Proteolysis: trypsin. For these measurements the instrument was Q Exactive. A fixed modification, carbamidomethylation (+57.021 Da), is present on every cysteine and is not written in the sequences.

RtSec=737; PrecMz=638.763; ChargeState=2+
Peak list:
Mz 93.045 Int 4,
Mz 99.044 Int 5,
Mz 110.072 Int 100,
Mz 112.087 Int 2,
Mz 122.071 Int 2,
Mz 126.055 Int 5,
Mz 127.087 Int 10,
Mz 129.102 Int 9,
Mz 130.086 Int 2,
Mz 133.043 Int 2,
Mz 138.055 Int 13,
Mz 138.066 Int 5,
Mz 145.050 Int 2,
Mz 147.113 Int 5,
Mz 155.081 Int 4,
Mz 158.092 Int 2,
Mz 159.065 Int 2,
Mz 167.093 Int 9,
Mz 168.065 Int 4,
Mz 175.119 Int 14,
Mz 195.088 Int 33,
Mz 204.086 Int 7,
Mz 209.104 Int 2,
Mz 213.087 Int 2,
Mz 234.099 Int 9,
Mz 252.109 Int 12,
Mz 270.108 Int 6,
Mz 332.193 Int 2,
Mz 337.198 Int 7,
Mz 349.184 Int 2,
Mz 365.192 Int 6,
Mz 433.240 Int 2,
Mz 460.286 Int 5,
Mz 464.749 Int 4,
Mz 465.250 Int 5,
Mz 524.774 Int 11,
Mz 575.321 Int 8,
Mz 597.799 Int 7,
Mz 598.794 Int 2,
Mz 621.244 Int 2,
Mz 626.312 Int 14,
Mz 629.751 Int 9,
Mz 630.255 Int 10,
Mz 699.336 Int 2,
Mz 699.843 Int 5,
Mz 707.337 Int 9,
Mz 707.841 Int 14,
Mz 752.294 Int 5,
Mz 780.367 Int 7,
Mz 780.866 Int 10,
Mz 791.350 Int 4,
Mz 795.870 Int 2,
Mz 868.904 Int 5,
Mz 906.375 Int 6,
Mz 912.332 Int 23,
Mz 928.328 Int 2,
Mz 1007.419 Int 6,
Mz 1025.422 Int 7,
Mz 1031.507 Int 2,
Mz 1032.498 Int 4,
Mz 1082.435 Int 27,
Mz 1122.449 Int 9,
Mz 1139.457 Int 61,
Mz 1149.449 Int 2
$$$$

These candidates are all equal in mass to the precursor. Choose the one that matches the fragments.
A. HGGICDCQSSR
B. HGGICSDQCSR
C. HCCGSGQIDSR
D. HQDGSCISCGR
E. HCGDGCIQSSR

A
The counts of b and y ions that match are 11 for A, 9 for B, 2 for C, 2 for D and 4 for E.

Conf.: 0.99
Fragment matches: 110.072 is imm. H; 112.087 is imm. R-NH3; 133.043 is imm. C(cam); 158.092 is y(1)-NH3; 167.093 is a(2); 175.119 is y(1); 195.088 is b(2); 234.099 is b(3)-H2O; 252.109 is b(3); 337.198 is a(4); 349.184 is y(3); 365.192 is b(4); 629.751 is prec-H2O²⁺; 630.255 is prec-NH3²⁺; 752.294 is y(6); 912.332 is y(7); 928.328 is b(8); 1025.422 is y(8); 1082.435 is y(9); 1139.457 is y(10)